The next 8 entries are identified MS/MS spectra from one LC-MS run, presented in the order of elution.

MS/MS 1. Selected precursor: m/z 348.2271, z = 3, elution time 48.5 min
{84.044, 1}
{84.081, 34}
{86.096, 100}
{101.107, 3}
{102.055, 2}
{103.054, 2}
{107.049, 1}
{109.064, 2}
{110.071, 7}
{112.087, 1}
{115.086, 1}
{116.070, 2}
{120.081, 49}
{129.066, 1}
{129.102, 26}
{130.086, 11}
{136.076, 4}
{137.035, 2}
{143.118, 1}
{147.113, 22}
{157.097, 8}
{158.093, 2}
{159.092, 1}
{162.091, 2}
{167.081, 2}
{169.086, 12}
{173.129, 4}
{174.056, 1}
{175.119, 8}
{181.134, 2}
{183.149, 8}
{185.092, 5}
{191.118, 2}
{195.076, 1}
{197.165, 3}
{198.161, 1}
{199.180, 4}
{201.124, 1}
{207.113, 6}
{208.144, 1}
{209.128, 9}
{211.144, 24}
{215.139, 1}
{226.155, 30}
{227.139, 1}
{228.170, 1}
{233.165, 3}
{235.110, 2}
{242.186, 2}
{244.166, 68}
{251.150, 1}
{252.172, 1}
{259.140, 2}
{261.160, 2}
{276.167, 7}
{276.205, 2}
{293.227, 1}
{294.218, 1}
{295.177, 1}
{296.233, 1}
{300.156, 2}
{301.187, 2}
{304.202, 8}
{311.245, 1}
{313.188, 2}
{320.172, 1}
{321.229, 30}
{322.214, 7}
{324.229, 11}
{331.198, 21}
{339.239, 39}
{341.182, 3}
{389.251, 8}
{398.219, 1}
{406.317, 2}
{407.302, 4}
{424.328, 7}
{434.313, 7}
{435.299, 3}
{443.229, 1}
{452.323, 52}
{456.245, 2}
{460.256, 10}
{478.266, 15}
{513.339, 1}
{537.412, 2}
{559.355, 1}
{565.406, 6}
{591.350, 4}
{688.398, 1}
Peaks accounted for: 84.08 immonium K-NH3, 86.10 immonium L/I, 101.11 a1, 120.08 immonium F, 129.10 y1-H2O, 130.09 y1-NH3, 147.11 y1, 157.10 y3-H2O++, 167.08 int. SP-H2O, 183.15 int. PL-CO, 185.09 int. SP, 198.16 a2, 208.14 b2-H2O, 209.13 b2-NH3, 211.14 int. PL, 226.16 b2, 227.14 y2-NH3, 233.17 int. IF-CO, 244.17 y2, 261.16 int. IF, 311.25 a3, 313.19 y3-H2O, 321.23 b3-H2O, 322.21 b3-NH3, 324.23 int. PLI, 331.20 y3, 339.24 b3, 424.33 a4, 434.31 b4-H2O, 435.30 b4-NH3, 452.32 b4, 460.26 y4-H2O, 478.27 y4, 537.41 a5, 565.41 b5, 591.35 y5
Best candidate: KPLIIFSPK
Confidence in the match: high

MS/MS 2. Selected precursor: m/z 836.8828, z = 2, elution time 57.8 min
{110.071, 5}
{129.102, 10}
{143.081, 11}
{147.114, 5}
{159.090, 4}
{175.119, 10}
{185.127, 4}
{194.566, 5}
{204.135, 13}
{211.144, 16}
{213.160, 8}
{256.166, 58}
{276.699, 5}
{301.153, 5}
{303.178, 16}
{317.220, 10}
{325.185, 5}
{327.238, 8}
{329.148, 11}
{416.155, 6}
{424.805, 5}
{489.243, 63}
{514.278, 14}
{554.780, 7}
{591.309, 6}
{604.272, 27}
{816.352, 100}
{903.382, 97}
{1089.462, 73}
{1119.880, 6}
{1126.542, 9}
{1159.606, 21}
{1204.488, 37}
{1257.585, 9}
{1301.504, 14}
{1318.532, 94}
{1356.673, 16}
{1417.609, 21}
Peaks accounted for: 143.08 b2, 159.09 immonium W, 175.12 y1, 185.13 int. AL, 213.16 int. LV, 256.17 b3, 303.18 y3, 329.15 int. VND, 416.16 int. NDW, 489.24 y5, 604.27 y6, 816.35 y8, 903.38 y9, 1089.46 y10, 1204.49 y11, 1301.50 y12-NH3, 1318.53 y12, 1417.61 y13
Best candidate: AALVNDWSPDDGEGAR
Confidence in the match: high

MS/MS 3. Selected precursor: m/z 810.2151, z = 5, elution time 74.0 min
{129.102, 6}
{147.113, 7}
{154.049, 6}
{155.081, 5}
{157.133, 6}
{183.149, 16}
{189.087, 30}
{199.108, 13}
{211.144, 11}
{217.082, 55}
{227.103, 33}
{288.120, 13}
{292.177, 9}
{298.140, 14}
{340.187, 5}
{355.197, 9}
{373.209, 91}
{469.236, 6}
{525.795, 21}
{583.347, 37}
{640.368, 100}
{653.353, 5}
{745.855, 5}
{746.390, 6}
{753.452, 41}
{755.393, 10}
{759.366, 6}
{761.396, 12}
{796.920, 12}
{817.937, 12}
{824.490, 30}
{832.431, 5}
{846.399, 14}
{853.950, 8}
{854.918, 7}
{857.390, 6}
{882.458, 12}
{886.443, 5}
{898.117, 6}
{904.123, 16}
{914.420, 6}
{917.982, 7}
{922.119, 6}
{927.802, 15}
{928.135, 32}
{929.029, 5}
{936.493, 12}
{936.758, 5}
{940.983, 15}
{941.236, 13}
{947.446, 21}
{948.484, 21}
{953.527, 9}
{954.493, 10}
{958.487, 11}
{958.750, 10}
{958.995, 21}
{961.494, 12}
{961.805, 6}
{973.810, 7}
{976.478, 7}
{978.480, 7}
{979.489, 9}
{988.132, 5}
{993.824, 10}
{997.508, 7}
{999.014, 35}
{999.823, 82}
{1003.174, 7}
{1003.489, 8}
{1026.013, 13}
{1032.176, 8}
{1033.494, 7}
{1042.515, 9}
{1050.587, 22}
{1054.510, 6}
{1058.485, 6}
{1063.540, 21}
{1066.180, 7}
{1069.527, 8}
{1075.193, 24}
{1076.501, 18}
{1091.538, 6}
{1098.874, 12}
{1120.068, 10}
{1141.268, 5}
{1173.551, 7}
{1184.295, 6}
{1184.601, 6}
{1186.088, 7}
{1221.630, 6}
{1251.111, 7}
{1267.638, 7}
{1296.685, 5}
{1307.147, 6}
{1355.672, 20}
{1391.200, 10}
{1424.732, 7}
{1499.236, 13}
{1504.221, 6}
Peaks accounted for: 129.10 y1-H2O, 147.11 y1, 155.08 int. GP, 183.15 int. PL-CO, 189.09 a2, 199.11 int. PE-CO, 211.14 int. PL, 217.08 b2, 227.10 int. PE, 288.12 b3, 292.18 y5++, 298.14 int. EAP, 340.19 int. PLE, 355.20 y3-H2O, 373.21 y3, 525.80 y10++, 583.35 y5, 640.37 y6, 753.45 y7, 796.92 b15++, 824.49 y8, 857.39 b8, 914.42 b9, 927.80 b26+++, 928.14 b26+++ iso1, 936.49 y9-NH3, 948.48 y18++, 953.53 y9, 961.49 b18++, 999.01 y19++, 999.82 b28+++, 1026.01 b19++, 1032.18 b29+++, 1042.52 b10, 1050.59 y10, 1063.54 y20++, 1075.19 b30+++, 1098.87 b31+++, 1120.07 b21++, 1221.63 y34+++, 1391.20 b26++, 1499.24 b28++
Best candidate: SEAPLEETGKPKPEVDTLETSATRVDTDPEALGPLPEK
Confidence in the match: high

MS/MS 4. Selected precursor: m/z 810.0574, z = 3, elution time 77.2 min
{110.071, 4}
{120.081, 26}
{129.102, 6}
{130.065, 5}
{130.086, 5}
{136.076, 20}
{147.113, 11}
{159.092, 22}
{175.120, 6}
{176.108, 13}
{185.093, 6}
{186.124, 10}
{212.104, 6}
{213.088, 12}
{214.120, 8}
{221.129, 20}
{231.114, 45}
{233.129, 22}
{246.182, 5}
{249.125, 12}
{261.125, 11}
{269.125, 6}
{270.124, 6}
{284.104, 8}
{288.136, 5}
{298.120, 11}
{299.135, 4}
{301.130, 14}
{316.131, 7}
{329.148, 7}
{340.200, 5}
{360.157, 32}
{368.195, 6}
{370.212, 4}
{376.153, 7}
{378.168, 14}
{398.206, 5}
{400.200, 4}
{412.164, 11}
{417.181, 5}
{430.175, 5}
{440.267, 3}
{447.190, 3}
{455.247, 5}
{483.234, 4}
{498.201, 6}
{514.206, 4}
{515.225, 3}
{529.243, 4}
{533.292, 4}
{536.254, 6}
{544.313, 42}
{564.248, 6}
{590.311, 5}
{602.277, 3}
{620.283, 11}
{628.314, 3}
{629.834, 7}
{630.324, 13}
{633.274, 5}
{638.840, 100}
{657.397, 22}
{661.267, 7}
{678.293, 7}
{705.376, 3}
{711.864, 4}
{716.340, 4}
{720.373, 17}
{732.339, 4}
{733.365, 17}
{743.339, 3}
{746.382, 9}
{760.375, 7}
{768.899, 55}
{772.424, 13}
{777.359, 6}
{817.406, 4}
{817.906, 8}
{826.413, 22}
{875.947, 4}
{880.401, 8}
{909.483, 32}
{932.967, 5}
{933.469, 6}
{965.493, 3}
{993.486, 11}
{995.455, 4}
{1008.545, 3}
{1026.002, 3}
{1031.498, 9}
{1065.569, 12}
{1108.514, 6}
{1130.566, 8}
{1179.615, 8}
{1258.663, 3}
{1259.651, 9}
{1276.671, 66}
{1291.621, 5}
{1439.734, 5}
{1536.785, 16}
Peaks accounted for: 110.07 immonium H, 120.08 immonium F, 129.10 y1-H2O, 130.09 y1-NH3, 136.08 immonium Y, 147.11 y1, 159.09 immonium W, 185.09 int. PS, 186.12 int. NV-CO, 212.10 int. PN, 213.09 int. DP, 214.12 int. NV, 221.13 a2, 231.11 b2-H2O, 233.13 int. PY-CO, 246.18 y2, 249.13 b2, 261.13 int. PY, 269.13 int. PNG, 288.14 int. EW-CO, 298.12 int. EW-H2O, 299.14 int. PSN, 301.13 int. WN, 316.13 int. EW, 329.15 int. NVD, 360.16 b3-H2O, 368.20 int. PNGV, 376.15 int. DPY, 378.17 b3, 398.21 int. PSNV, 400.20 int. WNV, 412.16 int. EWN-H2O, 417.18 int. TEW, 430.18 int. EWN, 455.25 y8++, 515.23 int. WNVD, 529.24 int. EWNV, 533.29 y10++, 536.25 a4, 544.31 y5, 564.25 b4, 590.31 y11++, 620.28 int. PNGVHD, 628.31 int. PYPNGV, 629.83 y12-H2O++, 630.32 y12-NH3++, 638.84 y12++, 657.40 y6, 661.27 b5-NH3, 678.29 b5, 711.86 y13-NH3++, 720.37 y13++, 768.90 y14++, 772.42 y7, 777.36 b6, 817.41 y15-H2O++, 817.91 y15-NH3++, 826.41 y15++, 875.95 y16++, 909.48 y8, 932.97 y17++, 933.47 y17++ iso1, 1008.55 y9, 1026.00 y18++, 1065.57 y10, 1179.62 y11, 1258.66 y12-H2O, 1259.65 y12-NH3, 1276.67 y12, 1439.73 y13, 1536.79 y14
Best candidate: FTEWNVDPYPNGVHDLPSNVK
Confidence in the match: high

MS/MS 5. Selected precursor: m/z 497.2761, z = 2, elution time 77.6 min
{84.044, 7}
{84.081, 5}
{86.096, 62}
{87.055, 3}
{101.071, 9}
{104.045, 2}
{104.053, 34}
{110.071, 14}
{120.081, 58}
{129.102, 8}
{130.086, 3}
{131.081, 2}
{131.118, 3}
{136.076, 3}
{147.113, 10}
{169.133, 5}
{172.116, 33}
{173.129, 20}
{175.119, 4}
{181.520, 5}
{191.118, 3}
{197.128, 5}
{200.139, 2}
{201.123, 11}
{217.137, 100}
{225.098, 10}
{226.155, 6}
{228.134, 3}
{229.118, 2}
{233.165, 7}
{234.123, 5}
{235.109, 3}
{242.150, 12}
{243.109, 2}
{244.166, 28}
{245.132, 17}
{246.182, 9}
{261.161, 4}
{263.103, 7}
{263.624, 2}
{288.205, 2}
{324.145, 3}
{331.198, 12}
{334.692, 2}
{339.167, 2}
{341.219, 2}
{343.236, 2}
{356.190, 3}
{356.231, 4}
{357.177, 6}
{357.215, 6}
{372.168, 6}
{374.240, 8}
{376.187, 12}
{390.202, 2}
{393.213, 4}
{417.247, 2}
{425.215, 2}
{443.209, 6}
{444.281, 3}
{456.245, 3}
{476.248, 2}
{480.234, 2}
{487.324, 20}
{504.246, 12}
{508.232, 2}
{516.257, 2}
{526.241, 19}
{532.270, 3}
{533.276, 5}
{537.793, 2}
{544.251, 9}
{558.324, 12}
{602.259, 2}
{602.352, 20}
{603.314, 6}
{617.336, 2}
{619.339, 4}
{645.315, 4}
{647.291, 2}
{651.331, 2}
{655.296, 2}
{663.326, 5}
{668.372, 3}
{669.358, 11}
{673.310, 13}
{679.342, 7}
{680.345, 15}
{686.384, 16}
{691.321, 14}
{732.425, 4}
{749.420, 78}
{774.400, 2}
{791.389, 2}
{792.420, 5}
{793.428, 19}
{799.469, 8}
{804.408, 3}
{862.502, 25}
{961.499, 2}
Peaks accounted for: 84.04 immonium Q-NH3, 84.08 immonium K-NH3, 86.10 immonium L/I, 101.07 immonium Q, 104.05 immonium M, 120.08 immonium F, 129.10 y1-H2O, 130.09 y1-NH3, 147.11 y1, 200.14 int. QV-CO, 201.12 int. DI-CO, 217.14 a2, 228.13 int. QV, 229.12 int. DI, 233.17 int. LF-CO, 235.11 int. FD-CO, 242.15 int. IQ, 244.17 y4++, 245.13 b2, 246.18 y2, 261.16 int. LF, 263.10 int. FD, 341.22 int. IQV, 356.23 y3-H2O, 357.18 int. DIQ, 357.22 y3-NH3, 374.24 y3, 376.19 int. LFD, 456.25 int. DIQV, 487.32 y4, 504.25 int. FDIQ, 602.35 y5, 749.42 y6, 862.50 y7
Best candidate: MLFDIQVK
Confidence in the match: high
Probably co-isolated: HSFATFLQNLSPK (3+, m/z 497.27): 225.10 b2, 331.20 y3, 372.17 b3, 444.28 y4, 544.25 b5, 558.32 y5, 686.38 y6, 691.32 b6, 799.47 y7, 804.41 b7

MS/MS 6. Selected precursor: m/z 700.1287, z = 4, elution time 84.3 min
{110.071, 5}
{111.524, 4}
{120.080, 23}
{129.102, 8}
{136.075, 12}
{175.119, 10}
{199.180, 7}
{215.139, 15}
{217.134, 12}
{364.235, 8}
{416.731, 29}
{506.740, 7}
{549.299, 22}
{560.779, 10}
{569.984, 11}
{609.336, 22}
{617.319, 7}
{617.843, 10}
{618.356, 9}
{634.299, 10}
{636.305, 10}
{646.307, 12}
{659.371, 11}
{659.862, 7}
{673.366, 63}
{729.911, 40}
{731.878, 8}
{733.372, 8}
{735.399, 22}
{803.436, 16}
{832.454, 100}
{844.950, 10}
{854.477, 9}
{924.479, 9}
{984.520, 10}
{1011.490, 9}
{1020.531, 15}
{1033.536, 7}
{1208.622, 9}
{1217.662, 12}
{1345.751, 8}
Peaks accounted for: 110.07 immonium H, 120.08 immonium F, 175.12 y1, 199.18 a2, 215.14 int. TL, 364.24 b3, 416.73 y8++, 549.30 y5, 609.34 b11++, 673.37 b12++, 729.91 b13++, 735.40 y7, 803.44 b14++, 832.45 y8, 844.95 b15-H2O++, 924.48 b17-NH3++, 1020.53 y10, 1033.54 b9, 1208.62 y23-H2O++, 1217.66 b11
Best candidate: LLHAERDPTLAQLFTASTPSVSSSLR
Confidence in the match: fairly high

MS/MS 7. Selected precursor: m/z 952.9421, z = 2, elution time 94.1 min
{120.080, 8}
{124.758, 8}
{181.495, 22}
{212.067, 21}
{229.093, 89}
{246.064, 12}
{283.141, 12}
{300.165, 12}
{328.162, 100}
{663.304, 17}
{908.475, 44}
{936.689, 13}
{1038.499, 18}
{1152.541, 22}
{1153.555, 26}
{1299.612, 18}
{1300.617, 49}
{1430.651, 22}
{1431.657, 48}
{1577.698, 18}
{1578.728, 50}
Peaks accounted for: 120.08 immonium F, 212.07 b2-NH3, 229.09 b2, 300.17 a3, 328.16 b3, 908.48 y8, 1152.54 y10, 1299.61 y11, 1430.65 y12
Best candidate: NNVFMFDEPSSYLDVK
Confidence in the match: fairly high

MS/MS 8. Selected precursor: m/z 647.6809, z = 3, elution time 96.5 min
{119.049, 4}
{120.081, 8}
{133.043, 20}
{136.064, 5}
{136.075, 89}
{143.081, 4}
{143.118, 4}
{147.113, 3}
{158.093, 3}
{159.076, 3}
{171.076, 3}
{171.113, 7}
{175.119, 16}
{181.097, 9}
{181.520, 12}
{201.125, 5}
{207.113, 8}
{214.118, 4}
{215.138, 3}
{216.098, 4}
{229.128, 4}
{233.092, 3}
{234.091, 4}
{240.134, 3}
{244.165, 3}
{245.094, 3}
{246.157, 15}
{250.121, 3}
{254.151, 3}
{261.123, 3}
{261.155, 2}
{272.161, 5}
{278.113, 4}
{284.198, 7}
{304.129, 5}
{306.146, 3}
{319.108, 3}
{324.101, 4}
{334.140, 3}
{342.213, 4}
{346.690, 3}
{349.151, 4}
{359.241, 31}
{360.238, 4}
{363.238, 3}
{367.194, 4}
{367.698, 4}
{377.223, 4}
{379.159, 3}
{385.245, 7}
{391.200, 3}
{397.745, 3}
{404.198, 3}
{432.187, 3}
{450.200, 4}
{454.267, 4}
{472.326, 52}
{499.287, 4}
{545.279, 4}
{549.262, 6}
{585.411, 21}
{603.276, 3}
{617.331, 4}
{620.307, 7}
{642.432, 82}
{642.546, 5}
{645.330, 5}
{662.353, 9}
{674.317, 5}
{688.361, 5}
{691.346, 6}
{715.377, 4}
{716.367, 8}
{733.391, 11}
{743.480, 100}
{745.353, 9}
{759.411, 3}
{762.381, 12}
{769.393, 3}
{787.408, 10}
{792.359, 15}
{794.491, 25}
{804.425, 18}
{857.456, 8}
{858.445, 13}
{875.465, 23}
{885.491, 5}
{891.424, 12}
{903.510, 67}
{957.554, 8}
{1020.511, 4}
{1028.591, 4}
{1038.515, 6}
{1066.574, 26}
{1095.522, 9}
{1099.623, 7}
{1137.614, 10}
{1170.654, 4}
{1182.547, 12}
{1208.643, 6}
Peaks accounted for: 133.04 immonium C(cam), 136.08 immonium Y, 143.08 int. AA, 143.12 a2, 158.09 y1-NH3, 159.08 int. TG, 171.11 b2, 175.12 y1, 214.12 int. AAA, 215.14 int. LT, 216.10 int. TN, 229.13 y2-NH3, 246.16 y2, 250.12 int. NY-CO, 254.15 int. GLT-H2O, 272.16 int. GLT, 278.11 int. NY, 284.20 b3, 306.15 int. YAA, 319.11 int. C[+57.0215]TG, 324.10 int. YC[+57.0215], 342.21 y3-NH3, 349.15 int. NYA, 359.24 y3, 363.24 y7-H2O++, 379.16 int. TNY, 385.25 b4, 450.20 int. TNYA, 472.33 y4, 499.29 b5, 585.41 y5, 642.43 y6, 645.33 b6-NH3, 662.35 b6, 715.38 b7-H2O, 716.37 b7-NH3, 733.39 b7, 743.48 y7, 804.43 b8, 857.46 b9-H2O, 858.45 b9-NH3, 875.47 b9, 903.51 y8, 1020.51 b10-H2O, 1066.57 y9, 1137.61 y10, 1208.64 y11
Best candidate: IGLTNYAAAYC[+57.0215]TGLLLAR
Confidence in the match: high

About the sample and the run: Source species: Toxoplasma gondii ME49. Conditions of this sample: strain: ME49; extract: in-gel tryptic digest. Digestion of the proteins employed trypsin. Measurements were performed with Orbitrap Eclipse as the instrument.